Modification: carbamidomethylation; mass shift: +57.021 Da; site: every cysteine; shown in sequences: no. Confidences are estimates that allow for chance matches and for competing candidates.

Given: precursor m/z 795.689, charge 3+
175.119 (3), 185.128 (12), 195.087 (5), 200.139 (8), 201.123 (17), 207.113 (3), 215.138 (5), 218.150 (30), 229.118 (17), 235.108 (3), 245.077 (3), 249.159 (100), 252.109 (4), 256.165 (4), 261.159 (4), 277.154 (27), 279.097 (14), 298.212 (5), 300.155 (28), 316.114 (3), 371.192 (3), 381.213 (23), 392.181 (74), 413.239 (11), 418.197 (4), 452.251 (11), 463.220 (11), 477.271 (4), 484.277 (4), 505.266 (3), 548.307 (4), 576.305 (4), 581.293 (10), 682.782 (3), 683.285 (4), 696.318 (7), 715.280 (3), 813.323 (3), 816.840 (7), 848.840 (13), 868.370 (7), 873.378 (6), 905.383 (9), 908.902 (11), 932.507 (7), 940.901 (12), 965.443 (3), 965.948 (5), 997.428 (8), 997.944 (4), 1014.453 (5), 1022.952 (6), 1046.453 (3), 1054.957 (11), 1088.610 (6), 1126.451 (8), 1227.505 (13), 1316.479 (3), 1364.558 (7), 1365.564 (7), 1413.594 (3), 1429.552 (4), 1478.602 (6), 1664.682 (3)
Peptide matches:
* LYDLALAM[+15.9949]NHTEEGDDEAYAK (confidence 0.99)
Molecular formula: C102H153N25O39S
Calculated mass: 2384.0478 Da
Matched intensity: 87%
Cleavages seen: 16 of 20
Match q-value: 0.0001
Species: Roseburia intestinalis
Precursor neutral mass: 2384.045 Da
Peak annotations:
ion	m/z
y2	218.150
y3	381.213
y4	452.251
y5	581.293
y6	696.318
y8	868.370
y10	1126.451
y11	1227.505
y12	1364.558
y12 2+	682.782
y13	1478.602
y14 2+	813.323
y15 2+	848.840
y16 2+	905.383
y17 2+	940.901
y19 2+	1054.957
b2	277.154
b3	392.181
b4	505.266
b5	576.305
y2-H2O	200.139
y2-NH3	201.123
y15-CH4SO 2+	816.840
y16-CH4SO 2+	873.378
y17-CH4SO 2+	908.902
y19-CH4SO 2+	1022.952
a2	249.159
a4	477.271
a5	548.307
internal LA	185.128
internal AY-CO	207.113
internal DL	229.118
internal AY	235.108
internal DE	245.077
internal NH	252.109
internal ALA	256.165
internal YD	279.097
internal LAL	298.212
internal DLA	300.155
internal EEG	316.114
internal DLAL	413.239
internal YDLA	463.220
y12 2+ isotope	683.285
y12 isotope	1365.564

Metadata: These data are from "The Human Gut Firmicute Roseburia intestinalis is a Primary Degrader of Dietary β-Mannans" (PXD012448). The specimen is from Roseburia intestinalis L1-82. Proteolytic enzyme: trypsin. MS instrument: Q Exactive | fragmentation: HCD.